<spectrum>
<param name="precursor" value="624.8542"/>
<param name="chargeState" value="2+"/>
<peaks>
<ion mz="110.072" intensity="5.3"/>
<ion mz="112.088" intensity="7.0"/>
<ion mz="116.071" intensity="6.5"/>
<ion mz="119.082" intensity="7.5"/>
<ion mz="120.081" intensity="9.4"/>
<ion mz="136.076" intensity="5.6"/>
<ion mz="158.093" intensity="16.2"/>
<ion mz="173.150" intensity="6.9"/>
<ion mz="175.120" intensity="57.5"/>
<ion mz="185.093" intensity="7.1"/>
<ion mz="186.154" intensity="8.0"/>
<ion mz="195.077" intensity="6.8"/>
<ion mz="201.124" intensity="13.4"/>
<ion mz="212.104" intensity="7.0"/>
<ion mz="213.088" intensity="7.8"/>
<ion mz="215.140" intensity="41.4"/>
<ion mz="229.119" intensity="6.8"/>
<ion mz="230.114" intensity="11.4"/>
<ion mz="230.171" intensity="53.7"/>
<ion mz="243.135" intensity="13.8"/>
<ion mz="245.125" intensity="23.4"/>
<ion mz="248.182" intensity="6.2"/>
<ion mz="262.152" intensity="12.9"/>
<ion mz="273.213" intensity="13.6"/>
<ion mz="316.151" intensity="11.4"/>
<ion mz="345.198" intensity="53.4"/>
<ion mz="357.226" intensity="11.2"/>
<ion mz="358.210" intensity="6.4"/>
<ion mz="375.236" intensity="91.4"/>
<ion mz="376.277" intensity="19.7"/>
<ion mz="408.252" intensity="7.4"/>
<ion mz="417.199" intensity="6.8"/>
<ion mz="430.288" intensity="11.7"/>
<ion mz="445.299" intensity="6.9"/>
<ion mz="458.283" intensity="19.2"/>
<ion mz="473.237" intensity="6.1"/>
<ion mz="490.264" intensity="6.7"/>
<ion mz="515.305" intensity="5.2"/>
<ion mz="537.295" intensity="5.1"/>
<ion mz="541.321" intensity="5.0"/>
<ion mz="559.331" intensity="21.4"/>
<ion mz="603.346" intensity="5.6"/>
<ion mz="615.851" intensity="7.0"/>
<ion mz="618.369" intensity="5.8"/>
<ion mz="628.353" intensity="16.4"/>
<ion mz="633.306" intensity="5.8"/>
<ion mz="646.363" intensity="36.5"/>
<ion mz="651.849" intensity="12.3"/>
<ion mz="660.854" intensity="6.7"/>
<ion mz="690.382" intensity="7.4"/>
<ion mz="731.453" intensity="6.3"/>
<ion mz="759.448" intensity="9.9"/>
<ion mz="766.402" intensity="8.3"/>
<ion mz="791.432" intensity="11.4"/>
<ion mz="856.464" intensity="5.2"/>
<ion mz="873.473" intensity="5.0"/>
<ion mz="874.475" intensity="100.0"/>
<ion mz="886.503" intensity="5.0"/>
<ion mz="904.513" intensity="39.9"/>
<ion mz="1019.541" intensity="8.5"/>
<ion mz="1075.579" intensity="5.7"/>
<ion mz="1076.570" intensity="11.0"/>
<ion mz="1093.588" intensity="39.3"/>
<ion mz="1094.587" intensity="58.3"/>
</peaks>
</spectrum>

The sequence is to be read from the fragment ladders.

The precursor has m/z 624.8542 and charge 2+, which gives a neutral mass of 1247.694 Da.

y series, read from the C-terminus, starting from water plus a proton (19.018):
y1 175.120: +156.102 = R
y2 262.152: +87.032 = S
y3 375.236: +113.084 = L/I
y4 490.264: +115.028 = D
y5 603.346: +113.082 = L/I
y6 690.382: +87.036 = S
y7 791.432: +101.050 = T
y8 904.513: +113.081 = L/I
Gap from the last y ion to MH+: 344.19 = possibly D, after taking off the terminal +229.16

The b series is read from the N-terminus and starts from a proton (1.007):
b1 345.198: +344.191 = possibly D, after taking off the terminal +229.16
b2 458.283: +113.085 = L/I
b3 559.331: +101.048 = T
b4 646.363: +87.032 = S
b5 759.448: +113.085 = L/I
b6 874.475: +115.027 = D
From the last b ion up to MH+ less water: 356.22 = a gap, left open

The steps fix [344.191]LTSLDLSR, where a mass stands for residues that they leave open. I and L are not distinguished.

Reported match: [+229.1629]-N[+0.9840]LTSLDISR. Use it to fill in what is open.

[+229.1629]-N[+0.9840] weighs 344.190, for the gap of 344.191.
The whole peptide comes to 1247.692 Da, against 1247.694 measured.

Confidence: 99%
Matched peaks: y1 = 175.120, y2 = 262.152, y3 = 375.236, y4 = 490.264, y5 = 603.346, y6 = 690.382, y7 = 791.432, y8 = 904.513, b1 = 345.198, b2 = 458.283, b3 = 559.331, b4 = 646.363, b5 = 759.448, b6 = 874.475, y1-NH3 = 158.093, y2-NH3 = 245.125, y3-H2O = 357.226, y3-NH3 = 358.210, y4-NH3 = 473.237, y8-H2O = 886.503, b3-H2O = 541.321, b4-H2O = 628.353, b6-H2O = 856.464, a2 = 430.288, a4 = 618.369, a5 = 731.453, precursor-H2O²⁺ = 615.851, internal SL = 201.124, internal LT = 215.140, internal LD = 229.119, internal SLD = 316.151, internal TSLD = 417.199, Imm-R-NH3 = 112.088, whole tag = 230.171